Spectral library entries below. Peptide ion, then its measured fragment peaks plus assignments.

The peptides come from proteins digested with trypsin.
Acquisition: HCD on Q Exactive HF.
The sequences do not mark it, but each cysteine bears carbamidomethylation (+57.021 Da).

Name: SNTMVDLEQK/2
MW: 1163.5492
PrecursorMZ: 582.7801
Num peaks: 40
129.1023 8 y1-H2O
136.0757 53
147.1121 8 y1
157.0608 13
185.0555 8 b2-NH3
192.1021 59
199.1083 27
202.0823 67 b2
208.8542 27
208.8791 12
227.1027 40
237.1233 75
244.1656 40
249.1596 15
258.1428 10 y2-NH3
265.1177 33
275.1700 29 y2
285.1187 26 b3-H2O
298.1404 26
302.0699 14
302.1120 10
303.1301 35 b3
341.1438 15
386.2034 8 y3-H2O
404.2123 8 y3
450.2361 100
451.7155 8
503.2657 19
517.2988 23 y4
602.3315 8
632.3235 42 y5
656.3087 18
673.3704 61
719.3667 9
731.3946 75 y6
802.4086 27
862.4357 44 y7
889.4691 19
899.4664 65
963.4812 36 y8
Reliability: firm, 99%